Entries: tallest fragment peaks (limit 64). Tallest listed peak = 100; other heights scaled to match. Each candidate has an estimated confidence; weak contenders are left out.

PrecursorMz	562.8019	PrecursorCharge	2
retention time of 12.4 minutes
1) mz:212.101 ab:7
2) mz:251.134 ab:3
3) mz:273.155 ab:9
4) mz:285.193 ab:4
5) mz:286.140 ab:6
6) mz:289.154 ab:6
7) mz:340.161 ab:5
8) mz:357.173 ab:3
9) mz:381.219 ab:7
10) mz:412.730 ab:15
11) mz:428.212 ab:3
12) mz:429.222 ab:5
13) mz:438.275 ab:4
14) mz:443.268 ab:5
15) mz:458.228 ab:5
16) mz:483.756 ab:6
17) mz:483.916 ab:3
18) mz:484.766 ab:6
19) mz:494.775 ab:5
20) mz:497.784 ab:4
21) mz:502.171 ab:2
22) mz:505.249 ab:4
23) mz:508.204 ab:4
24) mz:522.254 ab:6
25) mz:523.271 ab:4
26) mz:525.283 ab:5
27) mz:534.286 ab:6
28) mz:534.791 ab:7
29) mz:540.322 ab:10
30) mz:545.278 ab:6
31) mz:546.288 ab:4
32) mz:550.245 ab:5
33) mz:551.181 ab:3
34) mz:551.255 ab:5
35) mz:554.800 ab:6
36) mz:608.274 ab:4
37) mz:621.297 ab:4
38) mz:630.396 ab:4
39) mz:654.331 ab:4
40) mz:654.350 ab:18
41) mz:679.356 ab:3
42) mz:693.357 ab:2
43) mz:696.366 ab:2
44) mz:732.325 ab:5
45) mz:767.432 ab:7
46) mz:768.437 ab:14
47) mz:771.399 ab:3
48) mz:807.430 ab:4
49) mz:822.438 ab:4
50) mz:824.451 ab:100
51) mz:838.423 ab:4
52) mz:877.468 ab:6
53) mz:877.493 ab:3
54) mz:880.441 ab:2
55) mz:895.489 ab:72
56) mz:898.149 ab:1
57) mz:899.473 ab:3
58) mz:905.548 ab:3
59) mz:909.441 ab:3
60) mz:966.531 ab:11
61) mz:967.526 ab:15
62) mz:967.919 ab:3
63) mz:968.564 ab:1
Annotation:
- 438.275: y3 +YKK
- 654.350: y5 +DT
- 767.432: y6 +L
- 824.451: y7 +G
- 412.730: y7 2+
- 895.489: y8 +A
- 966.531: y9 +A
- 534.286: y10 2+ +T
- 807.430: y7-NH3
- 877.468: y8-H2O
- 525.283: y10-H2O 2+
- 212.101: b3-H2O
- 340.161: b5-H2O
- 286.140: int(GLD)
- 534.791: y10 2+ isotope
Plausible peptides:
1) GTAAGLDTYKK: 0.99
Mods: none | Elemental formula: C49H81N13O17 | Theoretical neutral mass: 1123.5873 Da | Precursor error: +1.7 ppm | Matched intensity: 56% | Bond coverage: 7 of 10 | Observed mass: 1123.589 Da | Residues whose order the peaks leave open: D7-T8, Y9-K11

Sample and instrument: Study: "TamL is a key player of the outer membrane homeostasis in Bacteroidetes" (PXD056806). The sample analysed here came from Flavobacterium johnsoniae. Sample conditions: medium: CYE medium. The protein sample was treated with trypsin for digestion. The spectra were recorded on timsTOF Pro.